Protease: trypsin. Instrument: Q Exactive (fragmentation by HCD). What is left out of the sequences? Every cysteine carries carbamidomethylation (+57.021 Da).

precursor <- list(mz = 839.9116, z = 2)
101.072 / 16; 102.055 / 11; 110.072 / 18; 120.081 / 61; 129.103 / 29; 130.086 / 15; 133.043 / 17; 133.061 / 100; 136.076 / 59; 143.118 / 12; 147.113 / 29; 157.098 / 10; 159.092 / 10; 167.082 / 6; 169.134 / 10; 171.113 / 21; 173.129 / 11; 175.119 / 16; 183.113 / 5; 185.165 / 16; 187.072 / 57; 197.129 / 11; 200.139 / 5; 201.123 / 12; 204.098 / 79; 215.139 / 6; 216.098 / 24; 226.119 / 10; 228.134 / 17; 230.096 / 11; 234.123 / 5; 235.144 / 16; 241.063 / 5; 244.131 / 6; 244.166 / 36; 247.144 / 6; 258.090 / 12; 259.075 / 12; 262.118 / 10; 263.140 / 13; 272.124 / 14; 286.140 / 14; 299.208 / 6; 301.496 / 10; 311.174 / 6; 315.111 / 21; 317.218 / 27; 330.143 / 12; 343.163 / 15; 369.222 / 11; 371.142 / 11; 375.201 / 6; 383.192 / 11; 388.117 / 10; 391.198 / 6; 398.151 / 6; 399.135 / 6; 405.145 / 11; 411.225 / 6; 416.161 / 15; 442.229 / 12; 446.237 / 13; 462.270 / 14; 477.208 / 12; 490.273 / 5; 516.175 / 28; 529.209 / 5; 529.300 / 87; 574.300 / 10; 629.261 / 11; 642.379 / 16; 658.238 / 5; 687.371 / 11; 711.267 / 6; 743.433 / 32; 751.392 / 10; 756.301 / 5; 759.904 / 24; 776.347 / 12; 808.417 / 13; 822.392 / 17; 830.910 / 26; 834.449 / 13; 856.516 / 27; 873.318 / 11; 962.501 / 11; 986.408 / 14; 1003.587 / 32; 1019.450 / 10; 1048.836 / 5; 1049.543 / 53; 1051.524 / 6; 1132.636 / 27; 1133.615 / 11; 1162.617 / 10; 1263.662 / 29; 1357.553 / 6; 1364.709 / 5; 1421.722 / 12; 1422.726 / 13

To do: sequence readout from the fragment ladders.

The precursor is at m/z 839.9116, its charge is 2+, and its neutral mass is 1677.809 Da.

y series, reading in from the C-terminus, initial value water plus a proton (19.018):
y1 147.113: +128.095 = K
y3 317.218: +170.105 = a gap that may be A + V, or G + L/I (this step gives no order)
y5 529.300: +212.082 = a gap that may be D + P (this step gives no order)
y6 642.379: +113.079 = L/I
y7 743.433: +101.054 = T
y8 856.516: +113.083 = L/I
y9 1003.587: +147.071 = F
y10 1132.636: +129.049 = E
y11 1263.662: +131.026 = M
y12 1364.709: +101.047 = T
y13 1421.722: +57.013 = G
From the last y ion to the intact peptide (MH+): 257.09 = a gap that may be C(+57.02) + P, or E + Q (this step gives no order)

b series read N-terminus first; origin at a proton (1.007):
b2 258.090: +257.083 = a gap that may be C(+57.02) + P, or E + Q (this step gives no order)
b3 315.111: +57.021 = G
b4 416.161: +101.050 = T

Reading, N- to C-terminus: {257.083}GTMEFLTL{212.082}{170.105}K (unresolved stretches are given as masses). Any L could be I.

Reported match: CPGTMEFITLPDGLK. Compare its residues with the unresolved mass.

257.083 = C[+57.0215]P (calculated 257.083)
212.082 = PD (calculated 212.080)
170.105 = GL (calculated 170.106)
The whole peptide comes to 1677.811 Da, against 1677.809 measured.

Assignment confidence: near certain, 99%
Matched peaks: 102.055 (imm E) | 120.081 (imm F) | 129.103 (y1-H2O) | 130.086 (y1-NH3) | 133.043 (a1) | 147.113 (y1) | 230.096 (a2) | 258.090 (b2) | 286.140 (int(DGL)) | 299.208 (y3-H2O) | 315.111 (b3) | 317.218 (y3) | 383.192 (int(LPDG)) | 398.151 (b4-H2O) | 416.161 (b4) | 529.300 (y5) | 642.379 (y6) | 658.238 (b6-H2O) | 743.433 (y7) | 751.392 (y14-NH3++) | 759.904 (y14++) | 830.910 (parent-H2O++) | 856.516 (y8) | 1003.587 (y9) | 1019.450 (b9-H2O) | 1132.636 (y10) | 1263.662 (y11) | 1364.709 (y12) | 1421.722 (y13) | 1422.726 (y13 M+1)